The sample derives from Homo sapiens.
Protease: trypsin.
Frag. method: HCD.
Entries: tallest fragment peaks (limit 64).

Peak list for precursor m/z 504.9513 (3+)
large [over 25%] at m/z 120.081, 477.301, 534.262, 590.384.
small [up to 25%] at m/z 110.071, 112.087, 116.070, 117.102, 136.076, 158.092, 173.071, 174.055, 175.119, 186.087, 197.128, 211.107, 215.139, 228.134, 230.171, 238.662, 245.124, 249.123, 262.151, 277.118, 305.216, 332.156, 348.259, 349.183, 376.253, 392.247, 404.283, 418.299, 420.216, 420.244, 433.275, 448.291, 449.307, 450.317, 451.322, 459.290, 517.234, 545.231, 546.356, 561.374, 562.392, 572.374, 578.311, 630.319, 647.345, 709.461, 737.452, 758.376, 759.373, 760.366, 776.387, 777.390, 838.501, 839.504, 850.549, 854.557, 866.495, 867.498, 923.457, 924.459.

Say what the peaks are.
175.119,y1
262.151,y2
349.183,y3
420.216,y4
534.262,y5
647.345,y6
776.387,y7
923.457,y8
376.253,b1
477.301,b2
590.384,b3
737.452,b4
866.495,b5
158.092,y1-NH3
245.124,y2-NH3
332.156,y3-NH3
517.234,y5-NH3
630.319,y6-NH3
758.376,y7-H2O
459.290,b2-H2O
572.374,b3-H2O
348.259,a1
449.307,a2
562.392,a3
709.461,a4
838.501,a5
186.087,NA internal
197.128,TI-H2O internal
215.139,TI internal
228.134,IN internal
249.123,FE-CO internal
277.118,FE internal
112.087,immonium R-NH3
120.081,immonium F
305.216,tag ion
839.504,a5 iso1

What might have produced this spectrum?
(tmtpro)-ATIFEINASSR [firm]